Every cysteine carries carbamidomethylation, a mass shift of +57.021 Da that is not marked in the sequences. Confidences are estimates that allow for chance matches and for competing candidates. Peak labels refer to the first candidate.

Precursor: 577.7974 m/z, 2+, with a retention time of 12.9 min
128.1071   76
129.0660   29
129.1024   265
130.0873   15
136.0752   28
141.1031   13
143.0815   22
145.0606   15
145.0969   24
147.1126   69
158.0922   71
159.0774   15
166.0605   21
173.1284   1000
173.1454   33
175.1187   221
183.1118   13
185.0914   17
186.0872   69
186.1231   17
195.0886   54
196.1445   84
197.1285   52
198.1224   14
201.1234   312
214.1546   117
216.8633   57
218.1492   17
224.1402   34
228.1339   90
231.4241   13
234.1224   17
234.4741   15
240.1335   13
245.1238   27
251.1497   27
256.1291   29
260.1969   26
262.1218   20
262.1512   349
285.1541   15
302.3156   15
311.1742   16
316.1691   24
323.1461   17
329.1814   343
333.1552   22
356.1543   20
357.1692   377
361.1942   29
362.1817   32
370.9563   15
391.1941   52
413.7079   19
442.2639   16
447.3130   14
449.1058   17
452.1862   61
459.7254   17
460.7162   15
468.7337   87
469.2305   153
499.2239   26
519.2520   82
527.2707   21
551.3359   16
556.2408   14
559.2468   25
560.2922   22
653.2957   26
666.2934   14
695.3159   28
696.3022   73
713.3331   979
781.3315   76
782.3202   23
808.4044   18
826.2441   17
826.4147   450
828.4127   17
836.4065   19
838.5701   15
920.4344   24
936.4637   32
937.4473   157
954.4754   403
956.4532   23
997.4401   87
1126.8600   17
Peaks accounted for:
158.0922 y1-NH3
173.1284 a2
175.1187 y1
183.1118 b2-H2O
186.0872 int GQ
195.0886 int HG
201.1234 b2
228.1339 int VQ
245.1238 y2-NH3
251.1497 int IH
262.1512 y2
311.1742 b3-H2O
323.1461 int HGQ
329.1814 b3
357.1692 y6 2+
391.1941 y3
413.7079 y7 2+
442.2639 b4
452.1862 int HGQE
468.7337 y8-H2O 2+
469.2305 y8-NH3 2+
519.2520 y4
527.2707 y9 2+
559.2468 y5-NH3
695.3159 y6-H2O
696.3022 y6-NH3
713.3331 y6
808.4044 y7-H2O
826.4147 y7
936.4637 y8-H2O
937.4473 y8-NH3
954.4754 y8
Top candidate: TVQIHGQESR
Probability: 0.99
Formula: C47H79N17O17 | Calculated monoisotopic mass: 1153.5840 Da | Precursor mass error: -3.2 ppm | Intensity explained: 75% | Backbone bonds with an ion: 8 of 9 | Protein match: Protein-glutamine gamma-glutamyltransferase 4 (Tgm4, Q8BZH1) | Position in protein: 515-524 | Protein's organism: Mus musculus | Observed mass: 1153.580 Da

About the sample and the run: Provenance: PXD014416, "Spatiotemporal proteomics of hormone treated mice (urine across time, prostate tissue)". Derived from Mus musculus. Sample conditions: material: prostate; treatment: untreated; time: 8 weeks. Enzymatic digestion was performed using trypsin. Spectra from Q Exactive, fragmentation method HCD.